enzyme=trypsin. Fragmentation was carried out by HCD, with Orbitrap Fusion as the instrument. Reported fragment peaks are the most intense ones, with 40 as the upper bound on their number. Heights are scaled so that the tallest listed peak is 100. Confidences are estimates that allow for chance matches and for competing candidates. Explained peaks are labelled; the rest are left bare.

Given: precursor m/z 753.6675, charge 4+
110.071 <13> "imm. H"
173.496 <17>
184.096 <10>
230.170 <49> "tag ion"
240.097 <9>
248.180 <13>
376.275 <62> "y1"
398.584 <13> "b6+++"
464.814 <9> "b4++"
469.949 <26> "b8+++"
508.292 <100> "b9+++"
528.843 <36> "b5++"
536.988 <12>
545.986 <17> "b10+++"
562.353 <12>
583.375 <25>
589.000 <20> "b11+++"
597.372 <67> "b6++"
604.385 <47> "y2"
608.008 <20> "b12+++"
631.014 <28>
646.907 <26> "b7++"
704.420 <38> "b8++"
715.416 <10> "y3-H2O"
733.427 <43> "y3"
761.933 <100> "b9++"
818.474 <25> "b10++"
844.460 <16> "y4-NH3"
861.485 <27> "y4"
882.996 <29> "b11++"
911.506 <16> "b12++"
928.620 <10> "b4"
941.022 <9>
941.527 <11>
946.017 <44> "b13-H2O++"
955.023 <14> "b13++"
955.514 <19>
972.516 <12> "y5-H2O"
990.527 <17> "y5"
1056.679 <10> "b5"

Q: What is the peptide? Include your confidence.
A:
1) [TMT6plex]-VK[TMT6plex]LEQHVDDLEGSLEQEK[Succinyl]K[TMT6plex] (prob. 90%)

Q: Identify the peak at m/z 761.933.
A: That peak, m/z 761.933, is b9++: the first 9 residues (VKLEQHVDD), charge 2+.

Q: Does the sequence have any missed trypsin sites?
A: Total missed: 1 (after K2).

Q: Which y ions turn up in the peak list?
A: y1, y2, y3, y4 and y5.

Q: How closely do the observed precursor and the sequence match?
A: A theoretical m/z of 753.6681 puts the error at -0.7 ppm.